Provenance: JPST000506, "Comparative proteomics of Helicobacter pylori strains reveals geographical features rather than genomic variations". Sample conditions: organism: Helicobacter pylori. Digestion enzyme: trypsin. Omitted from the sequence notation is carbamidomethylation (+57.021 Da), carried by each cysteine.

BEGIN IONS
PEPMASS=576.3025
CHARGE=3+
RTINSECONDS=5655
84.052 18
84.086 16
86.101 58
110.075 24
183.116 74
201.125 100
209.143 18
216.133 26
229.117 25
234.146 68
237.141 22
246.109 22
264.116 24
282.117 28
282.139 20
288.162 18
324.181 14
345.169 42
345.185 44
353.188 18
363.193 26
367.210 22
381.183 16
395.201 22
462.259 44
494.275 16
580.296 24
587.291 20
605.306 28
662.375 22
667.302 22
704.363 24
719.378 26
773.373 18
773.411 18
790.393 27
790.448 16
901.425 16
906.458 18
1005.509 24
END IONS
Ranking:
  EVLGSHVSQAGSLVESK - fairly confident, 90%
Modified residues: none
Precursor mass error: -2.3 ppm
Explained intensity: 36%
Backbone bonds with an ion: 6 of 16
Organism: Helicobacter pylori
Observed mass: 1725.886 Da
Annotation: 201.125 a2, 234.146 y2, 462.259 y4, 605.306 b6-18, 216.133 y2-18, 363.193 y3, 229.117 b2, 704.363 b7-18, 1005.509 y10, 662.375 y6, 773.411 y8-17